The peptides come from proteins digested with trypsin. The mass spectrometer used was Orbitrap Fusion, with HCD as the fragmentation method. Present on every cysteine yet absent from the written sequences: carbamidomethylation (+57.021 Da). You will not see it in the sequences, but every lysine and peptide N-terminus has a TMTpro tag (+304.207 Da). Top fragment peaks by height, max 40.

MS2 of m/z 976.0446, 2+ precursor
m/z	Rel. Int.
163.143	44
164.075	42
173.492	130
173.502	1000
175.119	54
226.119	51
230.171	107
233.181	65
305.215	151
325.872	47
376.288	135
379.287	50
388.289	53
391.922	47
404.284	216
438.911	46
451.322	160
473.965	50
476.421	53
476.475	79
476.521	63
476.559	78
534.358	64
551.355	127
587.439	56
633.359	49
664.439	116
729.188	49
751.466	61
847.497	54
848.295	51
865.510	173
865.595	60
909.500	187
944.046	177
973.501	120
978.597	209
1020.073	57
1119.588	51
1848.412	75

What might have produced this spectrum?
VFISNIPYDM[Oxidation]K [0.99]

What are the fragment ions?
305.215 (whole tag) | 376.288 (a1+) | 404.284 (b1+) | 451.322 (y1+) | 534.358 (y2-CH4SO+) | 551.355 (b2+) | 664.439 (b3+) | 751.466 (b4+) | 847.497 (b5-H2O+) | 865.510 (b5+) | 909.500 (y5-CH4SO+) | 944.046 (parent-CH4SO++) | 973.501 (y5+) | 978.597 (b6+)

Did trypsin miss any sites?
Missed cleavages: none.

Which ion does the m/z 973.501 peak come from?
The peak at m/z 973.501 belongs to y5+, i.e. the last 5 residues (PYDMK), charge 1+.

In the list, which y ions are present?
y1 and y5.

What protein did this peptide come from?
Myelin expression factor 2 (Myef2, Q8C854), residues 93 to 103.